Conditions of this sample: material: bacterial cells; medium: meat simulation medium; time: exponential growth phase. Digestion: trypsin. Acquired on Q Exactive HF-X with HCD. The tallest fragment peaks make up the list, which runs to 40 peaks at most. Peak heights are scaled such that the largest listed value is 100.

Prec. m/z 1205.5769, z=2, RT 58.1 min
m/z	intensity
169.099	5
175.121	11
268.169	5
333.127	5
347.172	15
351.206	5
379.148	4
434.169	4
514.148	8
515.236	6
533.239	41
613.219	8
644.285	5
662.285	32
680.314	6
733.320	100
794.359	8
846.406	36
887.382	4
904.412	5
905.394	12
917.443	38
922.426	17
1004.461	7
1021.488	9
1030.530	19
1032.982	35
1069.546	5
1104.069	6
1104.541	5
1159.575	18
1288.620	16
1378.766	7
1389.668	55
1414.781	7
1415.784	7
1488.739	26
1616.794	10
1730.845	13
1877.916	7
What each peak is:
175.121 y1 +R
347.172 y3 +GD
662.285 y6 +EGE
733.320 y7 +A
846.406 y8 +I
917.443 y9 +A
1030.530 y10 +L
1159.575 y11 +E
1288.620 y12 +E
1389.668 y13 +T
1488.739 y14 +V
1616.794 y15 +Q
1730.845 y16 +N
680.314 b6
794.359 b7 +N
922.426 b8 +Q
1021.488 b9 +V
1877.916 b17
515.236 b5-18
904.412 b8-18
905.394 b8-17
1004.461 b9-17
333.127 internal-TC[+57.0215]A
379.148 internal-C[+57.0215]AF
What it could be:
* VTTC[+57.0215]AFNQVTEELAIAEGEGDR | secure, 99%
PTMs: carbamidomethylation on C4; Formula: C100H160N28O39S; Calculated mass: 2409.1118 Da; Cleavages seen: 14 of 21; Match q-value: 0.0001; Source protein: ASCH domain-containing protein (RAK27_02920, A0AAW9K1E6); Position in protein: 76-97; Measured neutral mass: 2409.139 Da; Residues the ladder does not order: V1-F6, G18-E19, G20-D21